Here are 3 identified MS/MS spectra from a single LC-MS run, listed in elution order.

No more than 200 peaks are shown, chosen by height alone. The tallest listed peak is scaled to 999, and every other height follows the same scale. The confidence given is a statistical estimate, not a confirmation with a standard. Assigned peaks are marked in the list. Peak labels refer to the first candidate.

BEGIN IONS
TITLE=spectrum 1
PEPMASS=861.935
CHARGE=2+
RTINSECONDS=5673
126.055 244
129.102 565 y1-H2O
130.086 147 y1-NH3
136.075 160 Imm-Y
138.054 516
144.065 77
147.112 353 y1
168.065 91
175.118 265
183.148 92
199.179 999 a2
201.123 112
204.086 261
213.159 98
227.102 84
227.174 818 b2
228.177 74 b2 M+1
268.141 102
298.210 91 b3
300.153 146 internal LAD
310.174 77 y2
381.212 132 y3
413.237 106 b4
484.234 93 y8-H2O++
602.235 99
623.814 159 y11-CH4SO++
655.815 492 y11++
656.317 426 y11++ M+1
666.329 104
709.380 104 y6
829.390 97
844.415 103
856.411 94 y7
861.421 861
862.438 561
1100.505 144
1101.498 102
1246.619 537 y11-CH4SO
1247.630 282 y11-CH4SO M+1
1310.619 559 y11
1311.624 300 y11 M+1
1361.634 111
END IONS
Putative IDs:
1) ILADPLDEM(ox)KAEAYK [99%]
Formula: C76H123N17O26S
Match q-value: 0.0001

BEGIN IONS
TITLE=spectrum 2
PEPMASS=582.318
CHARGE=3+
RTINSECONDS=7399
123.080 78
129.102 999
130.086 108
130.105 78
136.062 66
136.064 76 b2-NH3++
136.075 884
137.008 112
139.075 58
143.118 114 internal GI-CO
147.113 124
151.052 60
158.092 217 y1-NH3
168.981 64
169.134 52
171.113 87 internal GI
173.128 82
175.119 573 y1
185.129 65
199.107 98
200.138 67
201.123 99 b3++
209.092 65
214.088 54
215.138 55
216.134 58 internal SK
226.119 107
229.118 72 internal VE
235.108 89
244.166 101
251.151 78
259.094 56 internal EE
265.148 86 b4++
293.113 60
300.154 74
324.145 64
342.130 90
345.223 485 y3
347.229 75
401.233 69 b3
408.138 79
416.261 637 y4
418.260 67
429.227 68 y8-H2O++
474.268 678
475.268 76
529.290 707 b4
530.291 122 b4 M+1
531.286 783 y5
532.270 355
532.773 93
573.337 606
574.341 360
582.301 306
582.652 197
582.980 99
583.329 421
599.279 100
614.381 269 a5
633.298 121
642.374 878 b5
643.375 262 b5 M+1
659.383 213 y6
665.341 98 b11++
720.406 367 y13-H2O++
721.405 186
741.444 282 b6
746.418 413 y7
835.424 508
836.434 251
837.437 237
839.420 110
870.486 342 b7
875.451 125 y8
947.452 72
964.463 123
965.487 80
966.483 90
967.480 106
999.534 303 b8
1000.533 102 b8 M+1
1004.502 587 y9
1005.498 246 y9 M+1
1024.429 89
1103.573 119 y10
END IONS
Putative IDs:
1) RMLQLVEESKDAGIR [99%]
Formula: C73H129N23O24S
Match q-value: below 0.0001

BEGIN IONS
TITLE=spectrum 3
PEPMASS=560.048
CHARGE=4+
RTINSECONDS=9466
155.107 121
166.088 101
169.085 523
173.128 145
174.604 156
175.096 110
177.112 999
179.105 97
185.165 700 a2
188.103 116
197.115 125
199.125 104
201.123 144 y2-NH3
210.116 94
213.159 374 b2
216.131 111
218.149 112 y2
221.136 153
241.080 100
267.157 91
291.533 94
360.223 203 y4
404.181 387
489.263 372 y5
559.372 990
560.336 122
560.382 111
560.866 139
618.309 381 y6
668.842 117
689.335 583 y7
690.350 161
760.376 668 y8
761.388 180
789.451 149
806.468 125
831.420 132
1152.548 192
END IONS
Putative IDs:
1) VLEELHKAEDSLLAAEEAAAK [90%]
Formula: C97H161N25O35
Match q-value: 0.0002

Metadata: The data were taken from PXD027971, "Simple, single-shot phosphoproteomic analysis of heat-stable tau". Organisms in this study: Macaca mulatta and Rattus norvegicus. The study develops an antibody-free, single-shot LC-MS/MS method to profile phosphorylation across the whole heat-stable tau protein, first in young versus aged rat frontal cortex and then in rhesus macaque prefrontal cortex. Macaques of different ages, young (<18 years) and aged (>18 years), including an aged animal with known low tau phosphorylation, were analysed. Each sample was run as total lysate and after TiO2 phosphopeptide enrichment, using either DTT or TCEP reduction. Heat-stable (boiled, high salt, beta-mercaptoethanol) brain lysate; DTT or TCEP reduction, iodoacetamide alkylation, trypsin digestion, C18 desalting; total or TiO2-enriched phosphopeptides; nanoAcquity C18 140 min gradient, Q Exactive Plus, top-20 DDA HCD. Cleavage enzyme: trypsin.